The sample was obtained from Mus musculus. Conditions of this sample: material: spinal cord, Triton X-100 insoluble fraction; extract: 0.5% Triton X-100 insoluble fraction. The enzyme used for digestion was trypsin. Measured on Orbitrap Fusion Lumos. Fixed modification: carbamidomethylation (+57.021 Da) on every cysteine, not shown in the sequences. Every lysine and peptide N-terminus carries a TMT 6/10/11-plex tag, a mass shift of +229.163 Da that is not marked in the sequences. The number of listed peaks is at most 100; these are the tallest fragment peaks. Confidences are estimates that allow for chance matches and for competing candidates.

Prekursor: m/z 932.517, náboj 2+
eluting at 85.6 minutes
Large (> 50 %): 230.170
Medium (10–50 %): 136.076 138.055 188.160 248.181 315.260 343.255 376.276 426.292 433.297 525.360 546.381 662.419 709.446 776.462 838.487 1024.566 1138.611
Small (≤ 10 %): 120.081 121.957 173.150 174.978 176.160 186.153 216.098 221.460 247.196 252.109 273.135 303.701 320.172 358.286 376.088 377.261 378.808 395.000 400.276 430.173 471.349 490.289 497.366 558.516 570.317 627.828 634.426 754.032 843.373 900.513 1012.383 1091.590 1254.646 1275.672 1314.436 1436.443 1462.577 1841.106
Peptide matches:
1. LM(+15.99)VHNWEYLGK, probability 0.99
Modifications: oxidation on M2
Share of listed intensity explained: 66%
Backbone bonds with an ion: 10 of 10
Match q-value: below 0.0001
Protein match: V-type proton ATPase subunit H (Atp6v1h, Q8BVE3)
Taxon: Mus musculus
Annotation: 136.076 -> immonium Y, 230.170 -> whole tag, 315.260 -> a1, 343.255 -> b1, 376.276 -> y1, 426.292 -> b2-CH4SO, 430.173 -> int NWE, 433.297 -> y2, 490.289 -> b2, 525.360 -> b3-CH4SO, 546.381 -> y3, 662.419 -> b4-CH4SO, 709.446 -> y4, 776.462 -> b5-CH4SO, 838.487 -> y5, 900.513 -> precursor-CH4SO²⁺, 1024.566 -> y6, 1091.590 -> b7-CH4SO, 1138.611 -> y7, 1254.646 -> b8-CH4SO, 1275.672 -> y8